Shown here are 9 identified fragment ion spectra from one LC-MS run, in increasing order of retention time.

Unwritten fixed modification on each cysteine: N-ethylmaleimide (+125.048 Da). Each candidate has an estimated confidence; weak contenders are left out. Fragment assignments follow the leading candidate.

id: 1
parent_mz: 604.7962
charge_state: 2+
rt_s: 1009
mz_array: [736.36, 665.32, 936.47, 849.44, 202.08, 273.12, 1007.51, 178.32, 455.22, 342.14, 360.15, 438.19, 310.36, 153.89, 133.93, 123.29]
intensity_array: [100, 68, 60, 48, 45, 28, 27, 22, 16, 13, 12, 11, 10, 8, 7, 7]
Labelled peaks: 665.32 [y6] | 736.36 [y7 +A] | 849.44 [y8 +L] | 936.47 [y9 +S] | 1007.51 [y10 +A] | 202.08 [b2 +SN] | 273.12 [b3 +A] | 360.15 [b4 +S] | 342.14 [b4-H2O] | 455.22 [b5-H2O]
Proposed peptides: {"SNASLASNTSTR": 0.90}

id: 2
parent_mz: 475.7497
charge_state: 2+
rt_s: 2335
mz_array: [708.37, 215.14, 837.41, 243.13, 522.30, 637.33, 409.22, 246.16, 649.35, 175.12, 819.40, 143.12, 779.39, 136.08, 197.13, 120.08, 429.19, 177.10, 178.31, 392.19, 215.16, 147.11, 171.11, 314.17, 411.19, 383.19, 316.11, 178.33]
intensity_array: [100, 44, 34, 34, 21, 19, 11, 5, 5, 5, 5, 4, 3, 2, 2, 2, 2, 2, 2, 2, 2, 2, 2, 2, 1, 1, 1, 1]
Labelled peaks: 175.12 [y1 +R] | 246.16 [y2 +A] | 409.22 [y3 +Y] | 522.30 [y4 +L] | 637.33 [y5 +D] | 708.37 [y6 +A] | 837.41 [y7 +E] | 243.13 [b2 +LE] | 314.17 [b3 +A] | 429.19 [b4 +D] | 392.19 [y3-NH3] | 819.40 [y7-H2O] | 411.19 [b4-H2O] | 215.14 [a2] | 316.11 [internal EAD] | 136.08 [imm Y]
Proposed peptides: {"LEADLYAR": 0.99}

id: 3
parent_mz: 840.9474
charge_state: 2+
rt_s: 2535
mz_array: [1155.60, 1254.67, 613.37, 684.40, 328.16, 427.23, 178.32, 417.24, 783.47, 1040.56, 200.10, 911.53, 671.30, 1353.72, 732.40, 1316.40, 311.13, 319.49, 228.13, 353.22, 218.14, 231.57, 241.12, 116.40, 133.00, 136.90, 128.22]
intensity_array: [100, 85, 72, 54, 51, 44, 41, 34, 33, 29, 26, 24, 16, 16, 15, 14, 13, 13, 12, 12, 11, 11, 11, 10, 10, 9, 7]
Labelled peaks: 417.24 [y5] | 613.37 [y7 +PV] | 684.40 [y8 +A] | 783.47 [y9 +V] | 911.53 [y10 +Q] | 1040.56 [y11 +E] | 1155.60 [y12 +D] | 1254.67 [y13 +V] | 1353.72 [y14 +V] | 200.10 [b2 +AQ] | 328.16 [b3 +Q] | 427.23 [b4 +V] | 732.40 [y15-H2O²⁺] | 311.13 [b3-NH3] | 228.13 [internal QV]
Proposed peptides: {"AQQVVDEQVAPVAAAGK": 0.99}

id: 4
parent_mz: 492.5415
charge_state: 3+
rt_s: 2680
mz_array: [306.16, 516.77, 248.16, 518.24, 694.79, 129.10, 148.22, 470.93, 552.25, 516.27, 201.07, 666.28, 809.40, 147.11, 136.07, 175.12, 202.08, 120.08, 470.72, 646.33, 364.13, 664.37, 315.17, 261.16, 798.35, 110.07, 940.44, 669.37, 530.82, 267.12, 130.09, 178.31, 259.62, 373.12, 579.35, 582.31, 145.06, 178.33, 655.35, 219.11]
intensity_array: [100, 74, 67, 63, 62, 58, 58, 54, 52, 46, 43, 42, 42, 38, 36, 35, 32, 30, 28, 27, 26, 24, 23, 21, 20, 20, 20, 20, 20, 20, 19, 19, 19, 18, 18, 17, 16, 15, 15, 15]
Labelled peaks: 175.12 [y1 +R] | 306.16 [y2 +M] | 518.24 [y4 +PD] | 259.62 [y4²⁺] | 646.33 [y5 +K] | 809.40 [y6 +Y] | 940.44 [y7 +M] | 470.72 [y7²⁺] | 552.25 [y8²⁺ +Y] | 666.28 [y9²⁺ +C] | 694.79 [y10²⁺ +G] | 145.06 [b2 +SG] | 373.12 [b3 +C] | 136.07 [imm Y]
Proposed peptides: {"SGCYMYKPDMR": 0.99}

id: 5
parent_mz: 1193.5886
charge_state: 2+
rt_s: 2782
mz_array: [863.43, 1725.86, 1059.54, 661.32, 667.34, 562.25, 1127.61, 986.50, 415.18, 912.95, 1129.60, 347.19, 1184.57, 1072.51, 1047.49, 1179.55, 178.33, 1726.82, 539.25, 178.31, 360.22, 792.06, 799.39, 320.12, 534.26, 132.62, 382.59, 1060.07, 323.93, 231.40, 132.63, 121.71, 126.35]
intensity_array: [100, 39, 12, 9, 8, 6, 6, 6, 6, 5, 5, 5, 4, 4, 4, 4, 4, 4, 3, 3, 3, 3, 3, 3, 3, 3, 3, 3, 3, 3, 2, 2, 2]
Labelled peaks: 347.19 [y3 +AEK] | 1059.54 [y10] | 1725.86 [y16] | 863.43 [y16²⁺] | 986.50 [y18²⁺ +FV] | 415.18 [b4] | 562.25 [b5 +F] | 661.32 [b6 +V] | 1047.49 [b20-NH3²⁺] | 534.26 [a5] | 320.12 [internal GDF] | 667.34 [internal PPQSEK]
Proposed peptides: {"LEGDFVPPQSEKPTGQESLAEK": 0.90}

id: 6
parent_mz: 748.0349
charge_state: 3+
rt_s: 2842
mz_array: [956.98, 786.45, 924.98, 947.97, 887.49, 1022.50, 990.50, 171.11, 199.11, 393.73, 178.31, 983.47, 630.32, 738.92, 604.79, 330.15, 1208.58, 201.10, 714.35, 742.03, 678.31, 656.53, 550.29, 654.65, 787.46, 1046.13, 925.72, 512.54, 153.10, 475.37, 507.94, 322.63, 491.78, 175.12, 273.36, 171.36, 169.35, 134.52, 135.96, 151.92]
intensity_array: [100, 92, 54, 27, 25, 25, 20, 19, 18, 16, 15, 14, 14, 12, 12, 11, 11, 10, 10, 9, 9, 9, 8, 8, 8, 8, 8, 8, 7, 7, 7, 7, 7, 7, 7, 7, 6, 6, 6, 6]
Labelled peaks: 175.12 [y1 +R] | 786.45 [y7] | 393.73 [y7²⁺] | 887.49 [y8 +T] | 630.32 [y12²⁺] | 956.98 [y18²⁺] | 1022.50 [y19²⁺ +M] | 714.35 [y20³⁺ +P] | 199.11 [b2 +TP] | 330.15 [b3 +M] | 983.47 [b9] | 1208.58 [b12 +PGA] | 604.79 [b12²⁺] | 678.31 [b13²⁺ +M[+15.9949]] | 924.98 [y18-CH4SO²⁺] | 947.97 [y18-H2O²⁺] | 990.50 [y19-CH4SO²⁺] | 171.11 [a2] | 742.03 [prec-H2O³⁺]
Proposed peptides: {"TPMPSRPESPGAM[+15.9949]TPSINSLR": 0.90}

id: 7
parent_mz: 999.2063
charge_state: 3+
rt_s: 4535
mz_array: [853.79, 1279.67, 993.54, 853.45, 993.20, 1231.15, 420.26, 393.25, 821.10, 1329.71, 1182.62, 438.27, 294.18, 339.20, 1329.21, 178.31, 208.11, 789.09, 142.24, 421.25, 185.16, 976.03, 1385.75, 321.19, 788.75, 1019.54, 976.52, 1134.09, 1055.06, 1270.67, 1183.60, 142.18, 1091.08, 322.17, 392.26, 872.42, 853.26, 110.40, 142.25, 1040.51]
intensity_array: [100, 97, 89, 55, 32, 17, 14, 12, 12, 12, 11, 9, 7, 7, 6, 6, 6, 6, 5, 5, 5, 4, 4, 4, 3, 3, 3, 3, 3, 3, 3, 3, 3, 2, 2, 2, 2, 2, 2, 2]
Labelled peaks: 976.03 [y20²⁺] | 1019.54 [y21²⁺ +S] | 1055.06 [y22²⁺ +A] | 1134.09 [y24²⁺ +SA] | 1182.62 [y25²⁺ +P] | 1231.15 [y26²⁺ +P] | 1279.67 [y27²⁺ +P] | 1329.21 [y28²⁺ +V] | 1385.75 [y29²⁺ +I] | 339.20 [b3 +QPI] | 438.27 [b4 +V] | 1270.67 [y27-H2O²⁺] | 208.11 [b2-H2O] | 321.19 [b3-H2O] | 322.17 [b3-NH3] | 420.26 [b4-H2O] | 993.20 [prec-H2O³⁺] | 993.54 [prec-NH3³⁺] | 294.18 [internal VPP] | 1329.71 [y28²⁺+i]
Proposed peptides: {"QPIVPPPSAASPALGGLSASAASWRPVSAPR": 0.90}

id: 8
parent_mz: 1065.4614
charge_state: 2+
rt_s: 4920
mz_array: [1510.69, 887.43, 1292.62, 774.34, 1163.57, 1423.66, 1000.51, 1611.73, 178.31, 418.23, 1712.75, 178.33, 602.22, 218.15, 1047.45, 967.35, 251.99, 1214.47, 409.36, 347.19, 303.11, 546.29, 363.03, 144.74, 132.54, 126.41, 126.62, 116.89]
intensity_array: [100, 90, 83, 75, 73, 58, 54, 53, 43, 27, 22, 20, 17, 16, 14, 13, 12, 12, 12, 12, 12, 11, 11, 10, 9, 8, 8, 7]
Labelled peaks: 218.15 [y2 +AK] | 347.19 [y3 +E] | 418.23 [y4 +A] | 546.29 [y5 +Q] | 774.34 [y6 +C] | 887.43 [y7 +I] | 1000.51 [y8 +I] | 1163.57 [y9 +Y] | 1292.62 [y10 +E] | 1423.66 [y11 +M] | 1510.69 [y12 +S] | 1611.73 [y13 +T] | 967.35 [b9] | 602.22 [b6-H2O] | 303.11 [internal GMN]
Proposed peptides: {"DGMNTTSMEYIICQAEAK": 0.99}

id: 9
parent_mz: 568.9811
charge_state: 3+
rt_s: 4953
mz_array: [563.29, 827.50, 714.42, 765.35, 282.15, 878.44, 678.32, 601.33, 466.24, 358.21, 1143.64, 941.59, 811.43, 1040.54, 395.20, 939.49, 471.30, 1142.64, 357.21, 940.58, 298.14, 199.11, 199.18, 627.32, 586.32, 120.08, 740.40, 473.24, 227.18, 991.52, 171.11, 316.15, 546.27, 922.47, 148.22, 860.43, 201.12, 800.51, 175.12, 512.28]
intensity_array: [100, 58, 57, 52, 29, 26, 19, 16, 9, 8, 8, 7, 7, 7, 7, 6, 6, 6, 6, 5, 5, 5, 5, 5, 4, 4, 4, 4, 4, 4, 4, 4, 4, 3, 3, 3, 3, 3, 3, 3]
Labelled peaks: 175.12 [y1 +R] | 395.20 [y3 +GY] | 466.24 [y4 +A] | 563.29 [y5 +P] | 282.15 [y5²⁺] | 678.32 [y6 +D] | 765.35 [y7 +S] | 878.44 [y8 +L] | 991.52 [y9 +I] | 357.21 [b3 +KLD] | 601.33 [b5 +PF] | 714.42 [b6 +L] | 827.50 [b7 +I] | 940.58 [b8 +L] | 1142.64 [b10 +SD] | 546.27 [y5-NH3] | 860.43 [y8-H2O] | 199.18 [internal LI-CO] | 201.12 [internal LS] | 227.18 [internal LI] | 298.14 [internal LSD-H2O] | 316.15 [internal LSD] | 358.21 [internal PFL] | 471.30 [internal PFLI] | 473.24 [internal LDPF] | 120.08 [imm F] | 1143.64 [b10+i]
Proposed peptides: {"KLDPFLILSDPAGYR": 0.99}

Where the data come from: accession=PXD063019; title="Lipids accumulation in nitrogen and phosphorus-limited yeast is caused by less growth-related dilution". The study's record names Yarrowia lipolytica and Rhodotorula toruloides. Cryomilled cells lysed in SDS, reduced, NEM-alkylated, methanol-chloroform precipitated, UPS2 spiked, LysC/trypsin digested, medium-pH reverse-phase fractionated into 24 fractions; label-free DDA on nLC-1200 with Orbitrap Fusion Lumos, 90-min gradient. Digest: trypsin. Precursor fragmentation: HCD.